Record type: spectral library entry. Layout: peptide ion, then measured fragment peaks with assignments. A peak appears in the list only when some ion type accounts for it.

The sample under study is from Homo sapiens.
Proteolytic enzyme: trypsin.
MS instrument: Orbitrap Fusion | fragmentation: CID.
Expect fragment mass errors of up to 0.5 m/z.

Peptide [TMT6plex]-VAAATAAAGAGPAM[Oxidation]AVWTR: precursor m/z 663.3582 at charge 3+
276.1 14 y2
429.0 43 b8 2+
457.3 100 b9 2+
462.3 53 y3
463.2 11 y3 M+1
474.5 62 y8 2+
492.9 69 b10 2+
502.8 20 y9 2+
521.4 78 b11 2+
567.0 9 y11 2+
602.5 12 y12 2+
657.6 27 prec-H2O 3+
714.6 29 b15 2+ or b6
759.5 9 y16 2+
764.1 87 b16 2+
785.6 11 b7
947.5 44 y8
948.5 32 y8 M+1
984.6 20 b10
1004.5 48 y9
1005.6 24 y9 M+1
1041.6 11 b11
Match confidence: confident, 99%

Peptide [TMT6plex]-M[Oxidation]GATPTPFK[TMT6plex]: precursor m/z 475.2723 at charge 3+
310.8 34 y3 2+
376.3 3 y1
400.9 5 y5-H2O 2+
402.8 10 b6 2+
409.7 3 y5 2+
434.3 2 b2
469.5 100 prec-H2O 3+
606.3 8 b4
607.3 2 b4 M+1
620.4 8 y3
804.4 10 b6
805.4 4 b6 M+1
Match confidence: confident, 99%

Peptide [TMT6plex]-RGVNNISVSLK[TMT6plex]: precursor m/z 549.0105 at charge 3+
359.2 16 y1-NH3
376.2 48 y1
386.0 43 b5 2+
442.4 47 b6 2+
471.4 15 y2-H2O
476.9 30 b7-H2O 2+
486.0 58 b7 2+
489.3 38 y2
535.5 70 b8 2+
542.6 69 b3
576.5 100 y3
577.3 18 y3 M+1
579.1 27 b9 2+
635.6 29 b10 2+
656.2 17 b4
762.5 52 y5
763.6 18 y5 M+1
770.4 17 b5
971.6 15 y7-H2O
Match confidence: confident, 99%

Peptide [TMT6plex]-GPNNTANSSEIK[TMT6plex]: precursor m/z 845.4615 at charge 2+
287.2 5 b1
376.3 41 y1
489.4 37 y2
490.4 4 y2 M+1
498.2 8 b3
612.4 15 b4
613.3 4 b4 M+1
618.4 11 y3
685.4 6 a5
702.5 8 y11 2+
705.5 14 y4
713.4 14 b5
784.4 13 b6
785.4 5 b6 M+1
792.5 16 y5
793.4 6 y5 M+1
836.8 100 prec-H2O 2+
837.4 26 prec-NH3 2+
898.4 18 b7
899.4 4 b7 M+1
906.5 14 y6
977.6 17 y7
978.5 4 y7 M+1
985.5 8 b8
1072.5 5 b9
1078.6 13 y8
1183.6 6 b10-H2O
1192.7 7 y9
1201.6 39 b10
1202.5 10 b10 M+1
1286.7 4 a11
1314.7 22 b11
1315.6 10 b11 M+1
1403.8 8 y11
1404.8 3 y11 M+1
Match confidence: confident, 99%

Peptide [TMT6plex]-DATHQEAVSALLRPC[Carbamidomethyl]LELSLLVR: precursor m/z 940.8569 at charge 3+
345.2 33 b1
456.3 17 b6 2+
517.3 19 b3
541.2 20 b8 2+ or b13 3+
700.5 25 y6
782.5 27 b5 or y13-H2O 2+
811.6 63 b13 2+
870.8 24 y15 2+
920.4 59 y16 2+
935.0 22 prec-H2O 3+
955.5 42 y17 2+
982.3 21 b7
1020.2 43 y18 2+
1061.4 54 b17 2+
1081.7 17 b8
1084.3 43 y19 2+
1108.7 23 b18-H2O 2+
1117.6 20 b18 2+
1152.8 100 y20 2+
1161.6 28 b19 2+
1199.7 40 y10
1200.8 33 y10 M+1
1203.5 62 y21 2+
1208.8 20 b20-H2O 2+
1218.1 44 b20 2+
1238.6 50 y22 2+
1239.5 54 b10
1323.9 73 b22 2+
Match confidence: confident, 99%